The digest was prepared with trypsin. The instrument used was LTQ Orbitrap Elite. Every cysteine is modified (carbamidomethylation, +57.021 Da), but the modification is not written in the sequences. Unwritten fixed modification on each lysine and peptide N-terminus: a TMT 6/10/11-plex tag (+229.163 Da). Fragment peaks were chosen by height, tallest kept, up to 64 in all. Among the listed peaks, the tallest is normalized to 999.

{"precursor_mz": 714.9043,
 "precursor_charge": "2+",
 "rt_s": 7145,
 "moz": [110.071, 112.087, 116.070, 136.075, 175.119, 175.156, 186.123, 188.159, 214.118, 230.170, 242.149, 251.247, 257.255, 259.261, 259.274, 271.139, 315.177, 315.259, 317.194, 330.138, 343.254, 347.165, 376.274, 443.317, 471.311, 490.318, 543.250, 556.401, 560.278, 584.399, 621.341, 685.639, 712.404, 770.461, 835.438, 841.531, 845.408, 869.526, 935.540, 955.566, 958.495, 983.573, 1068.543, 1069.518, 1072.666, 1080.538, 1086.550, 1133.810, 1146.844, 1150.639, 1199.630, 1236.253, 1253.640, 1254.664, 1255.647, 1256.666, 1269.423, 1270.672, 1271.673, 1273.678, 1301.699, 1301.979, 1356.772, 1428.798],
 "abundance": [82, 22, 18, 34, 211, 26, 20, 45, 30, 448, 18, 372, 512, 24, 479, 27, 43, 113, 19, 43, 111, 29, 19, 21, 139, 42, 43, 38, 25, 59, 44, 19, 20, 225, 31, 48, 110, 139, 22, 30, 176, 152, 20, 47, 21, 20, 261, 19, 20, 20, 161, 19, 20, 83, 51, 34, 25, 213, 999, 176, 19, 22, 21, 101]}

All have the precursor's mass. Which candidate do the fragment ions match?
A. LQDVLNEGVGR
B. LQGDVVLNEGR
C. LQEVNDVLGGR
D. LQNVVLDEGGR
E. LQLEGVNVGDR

LQLEGVNVGDR, option E.

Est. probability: 0.99
Fragment matches: y1 = 175.12, y3 = 347.17, y5 = 560.28, y8 = 845.41, y9 = 958.50, y10 = 1086.55, b1 = 343.25, b2 = 471.31, b3 = 584.40, b5 = 770.46, b6 = 869.53, b7 = 983.57, y3-NH3 = 330.14, y5-NH3 = 543.25, y10-H2O = 1068.54, y10-NH3 = 1069.52, a1 = 315.26, a2 = 443.32, a3 = 556.40, a6 = 841.53, precursor = 1428.80, int GVN = 271.14, R-NH3 immonium = 112.09, cleaved tag = 230.17